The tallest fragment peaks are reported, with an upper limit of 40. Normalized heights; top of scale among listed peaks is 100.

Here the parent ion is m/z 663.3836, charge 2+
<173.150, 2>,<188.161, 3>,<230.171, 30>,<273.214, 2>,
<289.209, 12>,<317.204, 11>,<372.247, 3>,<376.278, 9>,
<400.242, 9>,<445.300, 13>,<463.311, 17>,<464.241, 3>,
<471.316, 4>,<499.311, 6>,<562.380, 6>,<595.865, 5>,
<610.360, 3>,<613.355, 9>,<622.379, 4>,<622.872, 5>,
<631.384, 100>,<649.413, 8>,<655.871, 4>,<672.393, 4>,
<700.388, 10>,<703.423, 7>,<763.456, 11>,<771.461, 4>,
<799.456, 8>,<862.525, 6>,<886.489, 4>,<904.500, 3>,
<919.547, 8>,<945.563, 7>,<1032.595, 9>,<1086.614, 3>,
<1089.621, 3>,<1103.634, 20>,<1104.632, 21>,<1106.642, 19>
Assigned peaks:
376.278	y1 +K(tmt)
463.311	y2 +S
562.380	y3 +V
649.413	y4 +S
763.456	y5 +N
862.525	y6 +V
317.204	b1 +(tmt)-S
464.241	b2 +M(ox)
445.300	y2-H2O
945.563	y7-CH4SO
400.242	b2-CH4SO
499.311	b3-CH4SO
613.355	b4-CH4SO
700.388	b5-CH4SO
799.456	b6-CH4SO
886.489	b7-CH4SO
289.209	a1
631.384	p-CH4SO^2
230.171	intact tag
Best candidate: (tmt)-SM(ox)VNSVSK(tmt)
Probability: 0.99
Chemical formula: C50[13C]8H102N12[15N]2O18S
Monoisotopic mass: 1324.7426 Da
Precursor mass error: +7.5 ppm
Intensity explained: 67%
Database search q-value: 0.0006
Protein match: Methyl-accepting chemotaxis sensory transducer (Dhaf_3774, B8FRN0)
Position in protein: 514-521
Taxon: Desulfitobacterium hafniense
Observed mass: 1324.753 Da
Order not shown by the fragments: none

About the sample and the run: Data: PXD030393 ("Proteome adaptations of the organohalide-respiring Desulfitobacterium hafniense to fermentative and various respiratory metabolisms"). The sample derives from Desulfitobacterium hafniense DCB-2. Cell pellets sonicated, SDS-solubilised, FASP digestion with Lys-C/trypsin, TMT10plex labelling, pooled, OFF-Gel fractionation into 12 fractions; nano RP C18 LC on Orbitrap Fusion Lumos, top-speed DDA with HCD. Conditions of this sample: strain: DCB-2; material: cells; extract: OFF-Gel peptide fraction; fraction: 12. Enzymatic digestion was performed using trypsin. Note that the data were acquired on Orbitrap Fusion Lumos with HCD fragmentation.